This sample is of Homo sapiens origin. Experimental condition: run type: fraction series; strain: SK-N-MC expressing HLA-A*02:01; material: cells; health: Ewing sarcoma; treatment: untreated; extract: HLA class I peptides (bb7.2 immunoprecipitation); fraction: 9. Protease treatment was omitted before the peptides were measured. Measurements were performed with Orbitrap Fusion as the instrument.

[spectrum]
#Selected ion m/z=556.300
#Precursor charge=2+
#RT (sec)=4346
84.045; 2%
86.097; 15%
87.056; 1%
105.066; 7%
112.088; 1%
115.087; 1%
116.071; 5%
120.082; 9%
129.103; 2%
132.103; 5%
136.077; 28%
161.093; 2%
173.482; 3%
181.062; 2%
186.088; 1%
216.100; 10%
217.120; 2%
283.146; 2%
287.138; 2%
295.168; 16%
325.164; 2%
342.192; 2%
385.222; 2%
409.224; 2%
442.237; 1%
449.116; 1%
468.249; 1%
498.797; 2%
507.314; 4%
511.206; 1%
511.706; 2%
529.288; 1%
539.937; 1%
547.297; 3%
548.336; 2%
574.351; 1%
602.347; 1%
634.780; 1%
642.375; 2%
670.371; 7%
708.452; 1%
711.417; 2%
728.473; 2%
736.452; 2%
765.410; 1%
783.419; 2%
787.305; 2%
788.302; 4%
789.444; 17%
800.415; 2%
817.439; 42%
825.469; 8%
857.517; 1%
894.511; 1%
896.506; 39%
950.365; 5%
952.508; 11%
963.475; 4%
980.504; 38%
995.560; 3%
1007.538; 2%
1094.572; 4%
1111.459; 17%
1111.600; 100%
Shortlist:
1) SQANRLFYL - confident
Modified residues: none; Elemental formula: C51H78N14O14; Calculated mass: 1110.5822 Da; Intensity explained: 79%; Bonds covered: 5 of 8; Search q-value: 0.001; Protein: Glucose-6-phosphate 1-dehydrogenase (G6PD, P11413); Residues: 132-140; Organism: Homo sapiens; Precursor neutral mass: 1110.585 Da
Peak labels: imm Q-17 (84.05); imm L/I (86.10); imm N (87.06); imm R-17 (112.09); imm F (120.08); y1 (132.10); imm Y (136.08); internal AN (186.09); b2 (216.10); b3 (287.14); y2 (295.17); internal ANR (342.19); b7(2+) (409.22); y3 (442.24); prec-18(2+) (547.30); a6 (642.38); b6 (670.37); a7 (789.44); b7-17 (800.42); b7 (817.44); y6 (825.47); y7 (896.51); a8 (952.51); b8-17 (963.48); b8 (980.50); y8-17 (1007.54); prec (1111.60)